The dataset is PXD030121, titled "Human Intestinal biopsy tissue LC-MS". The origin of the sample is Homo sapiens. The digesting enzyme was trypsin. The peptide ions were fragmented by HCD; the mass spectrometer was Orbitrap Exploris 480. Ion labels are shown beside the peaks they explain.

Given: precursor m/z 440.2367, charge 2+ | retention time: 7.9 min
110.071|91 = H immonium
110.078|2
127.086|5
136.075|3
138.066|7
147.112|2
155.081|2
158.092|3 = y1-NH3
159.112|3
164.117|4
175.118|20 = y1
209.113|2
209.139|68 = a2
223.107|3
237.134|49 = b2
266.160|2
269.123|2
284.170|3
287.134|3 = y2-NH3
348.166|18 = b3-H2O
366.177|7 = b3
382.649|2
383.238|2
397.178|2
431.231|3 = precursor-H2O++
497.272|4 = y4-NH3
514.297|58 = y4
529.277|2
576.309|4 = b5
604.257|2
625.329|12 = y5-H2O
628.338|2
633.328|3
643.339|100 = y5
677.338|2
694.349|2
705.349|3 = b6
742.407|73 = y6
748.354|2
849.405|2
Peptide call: HVEPLER (confidence 99%)
PTMs: none
Molecular formula: C38H62N12O12
Theoretical neutral mass: 878.4610 Da
Precursor error: -2.5 ppm
Explained intensity: 89%
Bonds covered: 5 of 6
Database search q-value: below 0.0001
Protein: Serpin H1 (SERPINH1, P50454)
Position in protein: 274-280
Precursor neutral mass: 878.459 Da
Specificity: one end was not made by the enzyme